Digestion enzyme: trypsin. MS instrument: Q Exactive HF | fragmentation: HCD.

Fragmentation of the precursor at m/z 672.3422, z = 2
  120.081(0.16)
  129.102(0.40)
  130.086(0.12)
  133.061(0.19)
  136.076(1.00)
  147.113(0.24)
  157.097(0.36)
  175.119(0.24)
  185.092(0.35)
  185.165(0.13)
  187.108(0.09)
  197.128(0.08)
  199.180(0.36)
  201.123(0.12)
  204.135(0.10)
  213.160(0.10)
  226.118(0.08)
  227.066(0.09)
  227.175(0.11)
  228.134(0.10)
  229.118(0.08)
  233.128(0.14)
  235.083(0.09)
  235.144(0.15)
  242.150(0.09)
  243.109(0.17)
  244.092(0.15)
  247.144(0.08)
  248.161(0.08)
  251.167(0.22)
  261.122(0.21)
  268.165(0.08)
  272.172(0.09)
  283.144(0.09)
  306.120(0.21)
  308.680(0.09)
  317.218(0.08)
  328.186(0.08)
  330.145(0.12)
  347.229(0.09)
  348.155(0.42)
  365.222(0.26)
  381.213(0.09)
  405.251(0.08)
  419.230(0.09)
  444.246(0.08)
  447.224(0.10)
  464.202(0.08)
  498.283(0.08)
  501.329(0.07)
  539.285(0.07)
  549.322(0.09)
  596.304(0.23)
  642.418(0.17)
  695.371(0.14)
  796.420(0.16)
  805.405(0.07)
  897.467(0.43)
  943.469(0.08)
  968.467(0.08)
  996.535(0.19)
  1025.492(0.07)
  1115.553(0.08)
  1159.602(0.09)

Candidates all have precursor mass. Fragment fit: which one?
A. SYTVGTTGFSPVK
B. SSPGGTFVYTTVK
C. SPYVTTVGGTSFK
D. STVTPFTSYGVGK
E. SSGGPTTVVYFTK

C. Match counts for b and y ions: 1 for A, 2 for B, 13 for C, 2 for D and 2 for E.

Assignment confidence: 0.90
Assigned peaks:
y1 147.113
y3 381.213
y5 539.285
y6 596.304
y7 695.371
y8 796.420
y9 897.467
y10 996.535
y11 1159.602
b2 185.092
b3 348.155
b4 447.224
b8 805.405
y1-H2O 129.102
y1-NH3 130.086
b3-H2O 330.145
a2 157.097
a4 419.230
int(VT) 201.123
int(PY-CO) 233.128
int(PY) 261.122
imm(F) 120.081
imm(Y) 136.076